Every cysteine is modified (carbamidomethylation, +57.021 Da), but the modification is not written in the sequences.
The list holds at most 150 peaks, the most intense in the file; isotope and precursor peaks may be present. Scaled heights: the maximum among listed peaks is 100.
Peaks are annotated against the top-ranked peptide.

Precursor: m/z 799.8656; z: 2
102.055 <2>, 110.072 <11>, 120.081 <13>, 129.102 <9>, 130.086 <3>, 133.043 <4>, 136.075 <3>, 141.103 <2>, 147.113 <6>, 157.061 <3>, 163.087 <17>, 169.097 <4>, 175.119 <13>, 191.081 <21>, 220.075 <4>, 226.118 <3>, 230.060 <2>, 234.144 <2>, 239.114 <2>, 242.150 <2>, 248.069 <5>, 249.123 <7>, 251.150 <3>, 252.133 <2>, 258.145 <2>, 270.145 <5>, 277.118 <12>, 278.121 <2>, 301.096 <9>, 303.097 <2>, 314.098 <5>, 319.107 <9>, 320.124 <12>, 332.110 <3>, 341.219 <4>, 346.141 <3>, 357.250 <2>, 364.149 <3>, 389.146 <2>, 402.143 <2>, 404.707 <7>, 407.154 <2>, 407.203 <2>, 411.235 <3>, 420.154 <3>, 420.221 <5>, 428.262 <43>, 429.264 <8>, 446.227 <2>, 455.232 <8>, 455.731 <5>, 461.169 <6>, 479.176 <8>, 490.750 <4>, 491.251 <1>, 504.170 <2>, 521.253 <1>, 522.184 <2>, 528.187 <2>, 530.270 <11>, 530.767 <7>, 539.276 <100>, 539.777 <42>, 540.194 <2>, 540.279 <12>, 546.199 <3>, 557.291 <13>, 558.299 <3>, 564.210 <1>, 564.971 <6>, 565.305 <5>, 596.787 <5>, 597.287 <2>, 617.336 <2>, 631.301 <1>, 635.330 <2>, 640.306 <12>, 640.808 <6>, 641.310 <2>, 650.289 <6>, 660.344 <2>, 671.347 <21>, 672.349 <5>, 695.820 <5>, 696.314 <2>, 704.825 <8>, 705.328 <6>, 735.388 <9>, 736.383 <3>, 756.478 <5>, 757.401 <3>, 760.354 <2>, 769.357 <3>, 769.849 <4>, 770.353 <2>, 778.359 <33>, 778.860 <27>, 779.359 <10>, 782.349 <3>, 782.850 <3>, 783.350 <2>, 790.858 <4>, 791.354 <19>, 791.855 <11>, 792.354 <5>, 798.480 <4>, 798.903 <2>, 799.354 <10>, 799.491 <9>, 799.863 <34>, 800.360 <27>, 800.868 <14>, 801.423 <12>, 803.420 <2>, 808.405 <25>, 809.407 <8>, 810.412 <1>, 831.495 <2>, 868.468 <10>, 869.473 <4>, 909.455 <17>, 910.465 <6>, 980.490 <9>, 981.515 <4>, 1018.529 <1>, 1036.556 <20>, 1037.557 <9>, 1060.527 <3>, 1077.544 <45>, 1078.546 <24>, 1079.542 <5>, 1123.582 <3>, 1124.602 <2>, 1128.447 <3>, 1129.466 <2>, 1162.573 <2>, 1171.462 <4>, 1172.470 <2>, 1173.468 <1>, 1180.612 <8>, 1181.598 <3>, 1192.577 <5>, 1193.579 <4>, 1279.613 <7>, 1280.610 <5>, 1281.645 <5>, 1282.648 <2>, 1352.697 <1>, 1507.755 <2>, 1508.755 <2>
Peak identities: y1 = 175.119, y4 = 428.262, y6 = 671.347, y7 = 808.405, y7(2+) = 404.707, y8 = 909.455, y8(2+) = 455.232, y9 = 980.490, y9(2+) = 490.750, y10 = 1077.544, y10(2+) = 539.276, y11 = 1192.577, y11(2+) = 596.787, y12 = 1279.613, y12(2+) = 640.306, y13(2+) = 704.825, b1 = 191.081, b2 = 320.124, b3 = 407.154, b4 = 522.184, b10 = 1171.462, y4-17 = 411.235, y8-18(2+) = 446.227, y10-18(2+) = 530.270, y12-18(2+) = 631.301, y13-18(2+) = 695.820, b3-18 = 389.146, b4-18 = 504.170, a1 = 163.087, p-18(2+) = 790.858, p-17(2+) = 791.354, p(2+) = 799.863, internal-PA-28 = 141.103, internal-PA = 169.097, internal-TH = 239.114, internal-PAT-18 = 252.133, internal-PAT = 270.145, internal-ESD-18 = 314.098, internal-ESD = 332.110, internal-PATH = 407.203, internal-PATHNE = 650.289, imm(E) = 102.055, imm(H) = 110.072, imm(F) = 120.081, y4 M+1 = 429.264, y8(2+) M+1 = 455.731, y9(2+) M+1 = 491.251, y10-18(2+) M+1 = 530.767, y10(2+) M+1 = 539.777, y10(2+) M+2 = 540.279, y11(2+) M+1 = 597.287, y12(2+) M+1 = 640.808, y12(2+) M+2 = 641.310, y6 M+1 = 672.349, y13(2+) M+1 = 705.328, p-17(2+) M+1 = 791.855, p-17(2+) M+2 = 792.354, p(2+) M+1 = 800.360, p(2+) M+2 = 800.868, y7 M+1 = 809.407, y7 M+2 = 810.412, y8 M+1 = 910.465, y10 M+1 = 1078.546, y10 M+2 = 1079.542, b10 M+1 = 1172.470, b10 M+2 = 1173.468, y11 M+1 = 1193.579, y12 M+1 = 1280.610
Possible identities:
1. (+43.01)-FESDPATHNEPGVR: 0.99
PTMs: carbamylation on the N-terminus
Molecular formula: C67H99N21O25
Calculated mass: 1597.7121 Da
Precursor mass error: +2.8 ppm
Intensity explained: 64%
Observed mass: 1597.717 Da
Order not fixed by the main ion series: N9-E10, P11-V13

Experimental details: The sample material stems from Homo sapiens. Conditions of this sample: material: cell line; strain: KURAMOCHI. Cleavage enzyme: trypsin. How were the ions fragmented? By HCD.